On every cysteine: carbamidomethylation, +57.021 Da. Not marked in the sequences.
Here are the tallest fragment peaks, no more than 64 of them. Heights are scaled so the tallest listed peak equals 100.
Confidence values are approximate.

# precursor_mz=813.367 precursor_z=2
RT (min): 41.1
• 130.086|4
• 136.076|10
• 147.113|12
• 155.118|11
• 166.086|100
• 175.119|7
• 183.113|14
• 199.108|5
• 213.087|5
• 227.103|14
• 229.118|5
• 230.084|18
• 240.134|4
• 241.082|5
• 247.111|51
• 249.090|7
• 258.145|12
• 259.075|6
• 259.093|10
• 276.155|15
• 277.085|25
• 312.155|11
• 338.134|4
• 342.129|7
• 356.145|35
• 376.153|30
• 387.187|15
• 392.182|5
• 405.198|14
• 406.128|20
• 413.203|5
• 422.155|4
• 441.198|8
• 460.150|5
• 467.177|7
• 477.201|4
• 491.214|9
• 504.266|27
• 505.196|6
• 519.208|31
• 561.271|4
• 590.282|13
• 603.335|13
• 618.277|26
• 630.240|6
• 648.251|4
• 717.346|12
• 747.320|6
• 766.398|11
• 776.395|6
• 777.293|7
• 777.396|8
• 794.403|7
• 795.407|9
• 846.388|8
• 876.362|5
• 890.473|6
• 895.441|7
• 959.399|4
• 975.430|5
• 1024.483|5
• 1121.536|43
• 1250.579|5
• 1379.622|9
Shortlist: {"VM(ox)EEPEEYVVEEK": 0.99}
Modified residues: oxidation on M2; Source protein: Titin (TTN, Q8WZ42); Location: 10454-10466; Residues whose order the peaks leave open: V1-M2
Peak annotations:
130.086,y1-NH3
136.076,Y immonium
147.113,y1
183.113,b2-CH4SO
247.111,b2
258.145,y2-H2O
276.155,y2
312.155,b3-CH4SO
338.134,EEP-H2O internal
356.145,EEP internal
376.153,b3
387.187,y3-H2O
392.182,EYV internal
405.198,y3
406.128,M(ox)EE internal
422.155,EEY internal
441.198,b4-CH4SO
477.201,a4
504.266,y4
505.196,b4
519.208,PEEY internal
561.271,y9++
603.335,y5
618.277,PEEYV internal
717.346,PEEYVV internal
766.398,y6
895.441,y7
959.399,b8-CH4SO
1024.483,y8
1121.536,y9
1250.579,y10
1379.622,y11

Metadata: Sampled organism(s): Homo sapiens. The fragments were produced by HCD.